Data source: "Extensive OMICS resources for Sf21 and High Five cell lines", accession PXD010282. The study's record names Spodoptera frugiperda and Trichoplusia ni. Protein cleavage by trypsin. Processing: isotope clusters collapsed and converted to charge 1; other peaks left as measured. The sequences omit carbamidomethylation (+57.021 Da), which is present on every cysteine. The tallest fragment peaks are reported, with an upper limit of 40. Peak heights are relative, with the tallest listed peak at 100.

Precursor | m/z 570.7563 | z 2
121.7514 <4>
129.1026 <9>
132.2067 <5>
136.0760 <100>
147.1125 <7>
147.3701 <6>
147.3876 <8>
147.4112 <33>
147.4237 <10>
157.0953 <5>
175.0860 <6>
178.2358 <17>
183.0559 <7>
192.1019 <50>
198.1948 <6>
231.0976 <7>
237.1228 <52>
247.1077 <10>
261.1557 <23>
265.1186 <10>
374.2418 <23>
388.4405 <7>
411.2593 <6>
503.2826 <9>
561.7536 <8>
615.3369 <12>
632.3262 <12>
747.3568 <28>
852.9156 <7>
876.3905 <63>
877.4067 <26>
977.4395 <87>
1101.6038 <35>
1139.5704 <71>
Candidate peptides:
1. YTEDEELNK (prob. 99%)
Modifications: none
Mass error: -0.2 ppm
Share of listed intensity explained: 58%
Neutral mass: 1139.498 Da
Order taken from the database: none
What each peak is: 129.1026: y1-H2O, 136.0760: Y immonium, 147.1125: y1, 231.0976: internal TE, 237.1228: a2, 247.1077: b2-H2O, 261.1557: y2, 265.1186: b2, 374.2418: y3, 503.2826: y4, 561.7536: precursor-H2O^2+, 632.3262: y5, 747.3568: y6, 876.3905: y7, 977.4395: y8